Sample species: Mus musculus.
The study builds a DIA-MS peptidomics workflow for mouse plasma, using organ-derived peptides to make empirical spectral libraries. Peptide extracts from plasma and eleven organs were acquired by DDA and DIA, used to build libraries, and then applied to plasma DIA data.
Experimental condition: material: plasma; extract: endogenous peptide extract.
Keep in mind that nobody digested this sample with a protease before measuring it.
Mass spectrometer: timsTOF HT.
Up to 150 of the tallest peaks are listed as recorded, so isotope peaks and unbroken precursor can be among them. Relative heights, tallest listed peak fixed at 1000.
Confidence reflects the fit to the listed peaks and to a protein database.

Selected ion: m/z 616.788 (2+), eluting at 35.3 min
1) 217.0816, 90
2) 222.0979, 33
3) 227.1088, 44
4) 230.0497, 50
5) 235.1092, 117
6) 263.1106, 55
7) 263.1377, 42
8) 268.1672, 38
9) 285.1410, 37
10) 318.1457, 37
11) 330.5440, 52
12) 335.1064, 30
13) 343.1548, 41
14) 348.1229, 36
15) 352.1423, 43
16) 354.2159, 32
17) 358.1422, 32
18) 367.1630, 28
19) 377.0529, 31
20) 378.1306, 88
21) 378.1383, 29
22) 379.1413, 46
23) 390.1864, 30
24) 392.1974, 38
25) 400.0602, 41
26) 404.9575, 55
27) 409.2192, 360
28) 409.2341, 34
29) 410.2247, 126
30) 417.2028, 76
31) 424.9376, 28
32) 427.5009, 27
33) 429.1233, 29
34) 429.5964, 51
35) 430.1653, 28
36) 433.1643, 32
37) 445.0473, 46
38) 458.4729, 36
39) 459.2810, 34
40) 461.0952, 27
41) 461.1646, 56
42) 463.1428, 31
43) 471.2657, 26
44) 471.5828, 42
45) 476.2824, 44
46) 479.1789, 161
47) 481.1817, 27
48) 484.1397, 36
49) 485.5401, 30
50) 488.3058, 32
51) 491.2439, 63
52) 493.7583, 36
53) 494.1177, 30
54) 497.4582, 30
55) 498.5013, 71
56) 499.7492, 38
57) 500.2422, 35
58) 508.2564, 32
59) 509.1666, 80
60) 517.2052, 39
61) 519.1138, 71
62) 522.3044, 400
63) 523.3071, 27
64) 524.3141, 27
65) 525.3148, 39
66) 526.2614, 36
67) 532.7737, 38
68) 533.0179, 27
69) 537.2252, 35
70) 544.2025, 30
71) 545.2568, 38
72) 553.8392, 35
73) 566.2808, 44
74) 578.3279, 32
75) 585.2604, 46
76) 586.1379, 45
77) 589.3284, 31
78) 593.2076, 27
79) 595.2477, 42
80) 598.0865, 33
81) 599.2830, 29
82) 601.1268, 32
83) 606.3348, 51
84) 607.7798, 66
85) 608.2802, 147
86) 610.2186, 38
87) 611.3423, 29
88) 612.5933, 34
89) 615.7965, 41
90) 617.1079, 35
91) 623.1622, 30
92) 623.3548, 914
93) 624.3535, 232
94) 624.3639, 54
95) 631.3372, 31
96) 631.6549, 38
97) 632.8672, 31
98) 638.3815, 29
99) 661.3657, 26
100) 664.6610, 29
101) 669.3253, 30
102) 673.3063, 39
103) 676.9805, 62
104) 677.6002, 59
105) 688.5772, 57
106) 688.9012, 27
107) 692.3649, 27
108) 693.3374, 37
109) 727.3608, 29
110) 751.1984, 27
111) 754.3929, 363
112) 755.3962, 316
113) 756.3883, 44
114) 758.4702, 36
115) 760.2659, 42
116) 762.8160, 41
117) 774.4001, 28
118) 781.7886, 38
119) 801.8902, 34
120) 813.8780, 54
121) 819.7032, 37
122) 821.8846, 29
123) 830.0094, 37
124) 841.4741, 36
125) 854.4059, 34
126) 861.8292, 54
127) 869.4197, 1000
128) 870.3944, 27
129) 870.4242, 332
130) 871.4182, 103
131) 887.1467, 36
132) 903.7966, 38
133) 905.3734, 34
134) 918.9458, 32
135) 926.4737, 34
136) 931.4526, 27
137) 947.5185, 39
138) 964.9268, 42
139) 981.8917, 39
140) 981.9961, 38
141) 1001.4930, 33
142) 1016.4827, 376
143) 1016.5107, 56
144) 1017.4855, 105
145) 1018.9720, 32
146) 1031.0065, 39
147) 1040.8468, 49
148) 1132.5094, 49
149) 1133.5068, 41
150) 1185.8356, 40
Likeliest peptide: TDFDMTLSRF - very high, 99%
Molecular formula: C54H81N13O18S; Theoretical neutral mass: 1231.5543 Da; Precursor neutral mass: 1231.561 Da; Order not shown by the fragments: T1-D2, S8-F10
Matched peaks:
409.2192	y3
522.3044	y4
623.3548	y5
754.3929	y6
869.4197	y7
1016.4827	y8
217.0816	b2
479.1789	b4
610.2186	b5
392.1974	y3-NH3
499.7492	y8-H2O²⁺
461.1646	b4-H2O
607.7798	p-H2O²⁺
348.1229	DMT internal
378.1306	DFD internal
410.2247	y3 13C
523.3071	y4 13C
624.3535	y5 13C
624.3639	y5 13C
755.3962	y6 13C
870.4242	y7 13C
1017.4855	y8 13C